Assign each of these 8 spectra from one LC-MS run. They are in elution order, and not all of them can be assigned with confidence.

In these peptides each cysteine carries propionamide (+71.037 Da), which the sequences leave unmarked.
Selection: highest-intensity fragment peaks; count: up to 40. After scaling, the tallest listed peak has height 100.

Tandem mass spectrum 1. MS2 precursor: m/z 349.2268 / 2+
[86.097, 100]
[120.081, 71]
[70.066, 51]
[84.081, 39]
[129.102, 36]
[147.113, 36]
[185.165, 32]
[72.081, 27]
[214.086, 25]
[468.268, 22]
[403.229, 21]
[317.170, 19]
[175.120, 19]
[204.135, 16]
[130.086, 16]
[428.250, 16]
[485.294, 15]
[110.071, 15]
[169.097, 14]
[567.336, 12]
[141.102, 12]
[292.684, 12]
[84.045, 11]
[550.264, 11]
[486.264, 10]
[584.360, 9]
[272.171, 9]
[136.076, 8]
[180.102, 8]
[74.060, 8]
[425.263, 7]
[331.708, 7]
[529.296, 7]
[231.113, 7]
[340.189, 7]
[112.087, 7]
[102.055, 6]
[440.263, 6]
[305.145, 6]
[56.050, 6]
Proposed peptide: unassigned
Observed mass: 696.439 Da

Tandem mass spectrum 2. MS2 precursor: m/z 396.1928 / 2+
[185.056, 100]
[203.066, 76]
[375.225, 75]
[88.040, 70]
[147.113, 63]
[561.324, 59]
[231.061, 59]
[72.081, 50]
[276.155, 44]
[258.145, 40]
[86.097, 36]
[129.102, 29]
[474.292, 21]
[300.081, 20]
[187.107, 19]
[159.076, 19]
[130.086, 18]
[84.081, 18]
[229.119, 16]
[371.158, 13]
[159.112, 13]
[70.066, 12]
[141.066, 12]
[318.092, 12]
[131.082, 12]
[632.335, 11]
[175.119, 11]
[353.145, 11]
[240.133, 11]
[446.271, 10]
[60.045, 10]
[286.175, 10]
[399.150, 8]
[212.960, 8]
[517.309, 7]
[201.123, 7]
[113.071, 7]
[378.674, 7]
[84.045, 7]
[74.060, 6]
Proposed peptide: not identified
Observed mass: 790.371 Da

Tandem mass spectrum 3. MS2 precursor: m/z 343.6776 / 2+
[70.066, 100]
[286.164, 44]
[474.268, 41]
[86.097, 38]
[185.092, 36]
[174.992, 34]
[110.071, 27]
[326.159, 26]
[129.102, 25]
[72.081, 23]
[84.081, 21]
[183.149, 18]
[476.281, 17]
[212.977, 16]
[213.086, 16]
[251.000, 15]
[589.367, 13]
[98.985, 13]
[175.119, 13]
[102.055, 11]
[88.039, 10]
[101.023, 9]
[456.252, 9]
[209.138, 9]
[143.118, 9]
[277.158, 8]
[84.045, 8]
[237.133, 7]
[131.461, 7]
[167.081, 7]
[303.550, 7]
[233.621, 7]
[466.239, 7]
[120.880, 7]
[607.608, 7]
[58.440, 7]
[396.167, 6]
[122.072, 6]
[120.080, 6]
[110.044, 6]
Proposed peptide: no peptide assigned
Observed mass: 685.341 Da

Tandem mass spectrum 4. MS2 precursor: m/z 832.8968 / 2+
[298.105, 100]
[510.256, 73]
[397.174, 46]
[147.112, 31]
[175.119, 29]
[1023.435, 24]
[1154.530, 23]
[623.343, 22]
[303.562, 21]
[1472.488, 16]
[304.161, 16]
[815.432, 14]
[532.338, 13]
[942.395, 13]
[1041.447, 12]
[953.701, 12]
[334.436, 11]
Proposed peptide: unknown
Observed mass: 1663.779 Da

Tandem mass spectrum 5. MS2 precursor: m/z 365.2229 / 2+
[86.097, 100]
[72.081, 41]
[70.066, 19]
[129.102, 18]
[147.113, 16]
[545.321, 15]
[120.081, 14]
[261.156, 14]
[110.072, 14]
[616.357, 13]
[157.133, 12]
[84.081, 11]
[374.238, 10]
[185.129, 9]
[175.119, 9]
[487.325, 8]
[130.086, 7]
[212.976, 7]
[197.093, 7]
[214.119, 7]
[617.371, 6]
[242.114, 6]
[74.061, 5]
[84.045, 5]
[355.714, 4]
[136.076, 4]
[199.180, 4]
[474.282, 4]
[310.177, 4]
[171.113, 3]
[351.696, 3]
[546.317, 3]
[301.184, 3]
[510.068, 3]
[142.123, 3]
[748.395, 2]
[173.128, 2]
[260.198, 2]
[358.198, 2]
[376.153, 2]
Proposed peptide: none found
Observed mass: 728.431 Da

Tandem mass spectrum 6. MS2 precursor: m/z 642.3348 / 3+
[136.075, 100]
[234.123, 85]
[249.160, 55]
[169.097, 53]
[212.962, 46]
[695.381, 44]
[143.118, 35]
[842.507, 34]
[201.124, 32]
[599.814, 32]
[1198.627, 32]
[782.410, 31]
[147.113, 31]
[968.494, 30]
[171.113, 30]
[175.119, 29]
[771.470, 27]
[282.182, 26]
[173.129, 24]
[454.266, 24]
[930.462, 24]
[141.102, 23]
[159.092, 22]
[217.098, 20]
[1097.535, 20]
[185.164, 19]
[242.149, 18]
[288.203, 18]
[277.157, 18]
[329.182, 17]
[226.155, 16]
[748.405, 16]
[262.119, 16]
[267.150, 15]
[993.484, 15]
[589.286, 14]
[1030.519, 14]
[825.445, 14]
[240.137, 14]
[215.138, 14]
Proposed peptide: NFPAITALEWSPSHNLK
Chance of being right: 0.90
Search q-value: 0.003 | Taxon: Bos taurus | Observed mass: 1923.983 Da
Labelled peaks:
y(1): 147.113
y(6): 695.381
y(7): 782.410
y(8): 968.494
y(9): 1097.535
y(13) 2+: 748.405
b(2): 262.119
a(2): 234.123
int. PAI: 282.182
int. PAITA: 454.266
immonium W: 159.092

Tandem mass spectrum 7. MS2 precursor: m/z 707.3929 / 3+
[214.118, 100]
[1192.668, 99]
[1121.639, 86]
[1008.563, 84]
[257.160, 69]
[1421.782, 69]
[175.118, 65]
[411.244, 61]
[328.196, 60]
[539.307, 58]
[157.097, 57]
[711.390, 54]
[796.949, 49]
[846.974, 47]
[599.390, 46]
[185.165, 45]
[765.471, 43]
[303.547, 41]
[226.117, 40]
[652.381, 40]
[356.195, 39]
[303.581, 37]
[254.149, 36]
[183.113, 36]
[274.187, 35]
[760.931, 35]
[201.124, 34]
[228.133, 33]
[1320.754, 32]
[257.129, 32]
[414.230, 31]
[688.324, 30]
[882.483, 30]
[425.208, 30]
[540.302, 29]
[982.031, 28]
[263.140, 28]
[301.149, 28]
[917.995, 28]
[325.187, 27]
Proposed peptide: none found
Observed mass: 2119.157 Da

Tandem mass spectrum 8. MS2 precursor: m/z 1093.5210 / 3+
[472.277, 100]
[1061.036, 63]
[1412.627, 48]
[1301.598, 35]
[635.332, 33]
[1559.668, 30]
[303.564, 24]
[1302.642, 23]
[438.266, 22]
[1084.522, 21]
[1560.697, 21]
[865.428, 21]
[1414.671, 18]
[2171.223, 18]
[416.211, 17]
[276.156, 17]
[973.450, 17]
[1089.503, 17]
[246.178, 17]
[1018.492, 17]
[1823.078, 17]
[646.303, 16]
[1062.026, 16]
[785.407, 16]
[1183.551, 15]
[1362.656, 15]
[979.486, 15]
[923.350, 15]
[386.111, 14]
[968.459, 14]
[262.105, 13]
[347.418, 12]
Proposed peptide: no peptide assigned
Observed mass: 3277.541 Da

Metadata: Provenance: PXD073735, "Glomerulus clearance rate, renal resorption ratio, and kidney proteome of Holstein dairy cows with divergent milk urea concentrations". This one is from Bos taurus. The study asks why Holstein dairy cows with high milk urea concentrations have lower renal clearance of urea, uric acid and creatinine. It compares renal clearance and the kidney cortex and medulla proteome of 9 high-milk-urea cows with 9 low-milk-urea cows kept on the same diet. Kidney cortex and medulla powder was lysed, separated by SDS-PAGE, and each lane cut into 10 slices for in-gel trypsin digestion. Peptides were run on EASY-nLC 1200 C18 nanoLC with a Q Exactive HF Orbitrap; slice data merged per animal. The digesting enzyme was trypsin. Instrument of acquisition: Q Exactive HF.